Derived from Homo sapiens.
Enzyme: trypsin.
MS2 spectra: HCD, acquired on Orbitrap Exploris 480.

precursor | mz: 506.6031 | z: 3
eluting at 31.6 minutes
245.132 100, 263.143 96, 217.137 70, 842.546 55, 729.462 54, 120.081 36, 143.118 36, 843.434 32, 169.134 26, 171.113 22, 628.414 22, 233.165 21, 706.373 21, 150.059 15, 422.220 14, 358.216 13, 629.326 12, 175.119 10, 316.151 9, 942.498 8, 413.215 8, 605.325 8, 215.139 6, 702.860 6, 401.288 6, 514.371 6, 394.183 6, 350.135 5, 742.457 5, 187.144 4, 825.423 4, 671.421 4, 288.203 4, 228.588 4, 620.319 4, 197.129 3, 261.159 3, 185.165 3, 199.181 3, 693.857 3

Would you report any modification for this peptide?
Nope.

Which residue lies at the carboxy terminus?
Arginine (R).

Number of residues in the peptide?
The peptide is 13 residues long.

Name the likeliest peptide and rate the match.
LFSDLVHTTESLR - 99%

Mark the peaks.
[(175.119, "y1 +R"), (288.203, "y2 +L"), (605.325, "y5 +TES"), (706.373, "y6 +T"), (843.434, "y7 +H"), (422.220, "y7^2+"), (942.498, "y8 +V"), (629.326, "y11^2+ +SDL"), (702.860, "y12^2+ +F"), (261.159, "b2 +LF"), (825.423, "y7-H2O"), (413.215, "y7-H2O^2+"), (620.319, "y11-H2O^2+"), (693.857, "y12-H2O^2+"), (233.165, "a2"), (316.151, "internal-SDL"), (350.135, "internal-FSD"), (120.081, "imm. F")]
Probably co-isolated: AVITNILLR, 2+, precursor 506.83. Ions: b2 171.113, y3 401.288, y4 514.371, y5 628.414, y6 729.462, y7 842.546